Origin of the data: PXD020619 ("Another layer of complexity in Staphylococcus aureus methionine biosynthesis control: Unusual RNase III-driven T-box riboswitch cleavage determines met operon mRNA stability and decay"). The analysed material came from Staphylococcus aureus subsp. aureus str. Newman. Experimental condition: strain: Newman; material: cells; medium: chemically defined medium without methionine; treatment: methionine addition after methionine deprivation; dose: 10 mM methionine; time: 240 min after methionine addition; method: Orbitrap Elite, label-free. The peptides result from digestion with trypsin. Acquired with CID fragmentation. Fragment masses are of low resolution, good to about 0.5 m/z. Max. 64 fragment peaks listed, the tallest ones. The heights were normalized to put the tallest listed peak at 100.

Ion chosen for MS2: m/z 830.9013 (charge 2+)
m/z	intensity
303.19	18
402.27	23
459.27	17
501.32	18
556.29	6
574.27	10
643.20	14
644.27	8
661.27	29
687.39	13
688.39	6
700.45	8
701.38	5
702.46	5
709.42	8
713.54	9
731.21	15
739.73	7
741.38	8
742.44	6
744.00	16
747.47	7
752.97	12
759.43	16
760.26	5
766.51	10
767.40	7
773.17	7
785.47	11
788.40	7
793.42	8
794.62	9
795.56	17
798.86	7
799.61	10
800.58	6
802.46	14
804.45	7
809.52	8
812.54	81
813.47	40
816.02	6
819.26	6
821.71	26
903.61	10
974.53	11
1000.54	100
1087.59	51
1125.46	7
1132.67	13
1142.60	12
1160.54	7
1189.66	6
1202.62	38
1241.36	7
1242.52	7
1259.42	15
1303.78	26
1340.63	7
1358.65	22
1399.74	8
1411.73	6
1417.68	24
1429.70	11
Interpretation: [+57.0215]-VSNTDSPDTWVVAGR (80%)
Peaks accounted for:
303.19	18	y3
402.27	23	y4
459.27	17	b4
501.32	18	y5
556.29	6	b5-H2O
574.27	10	b5
643.20	14	b6-H2O
644.27	8	unknown
661.27	29	b6
687.39	13	y6
688.39	6	y6+i
700.45	8	y13-H2O^2
701.38	5	unknown
702.46	5	unknown
709.42	8	y13^2
713.54	9	unknown
731.21	15	unknown
739.73	7	unknown
741.38	8	b7-NH3
742.44	6	unknown
744.00	16	unknown
747.47	7	unknown
752.97	12	y14^2
759.43	16	unknown
760.26	5	unknown
766.51	10	unknown
767.40	7	unknown
773.17	7	unknown
785.47	11	unknown
788.40	7	y7
793.42	8	unknown
794.62	9	unknown
795.56	17	unknown
798.86	7	unknown
799.61	10	unknown
800.58	6	unknown
802.46	14	unknown
804.45	7	unknown
809.52	8	unknown
812.54	81	unknown
813.47	40	unknown
816.02	6	unknown
819.26	6	unknown
821.71	26	unknown
903.61	10	y8
974.53	11	b9
1000.54	100	y9
1087.59	51	y10
1125.46	7	unknown
1132.67	13	unknown
1142.60	12	unknown
1160.54	7	b10
1189.66	6	unknown
1202.62	38	y11
1241.36	7	unknown
1242.52	7	b11-NH3
1259.42	15	unknown
1303.78	26	y12
1340.63	7	b12-H2O
1358.65	22	b12
1399.74	8	y13-H2O
1411.73	6	b13-H2O
1417.68	24	y13
1429.70	11	b13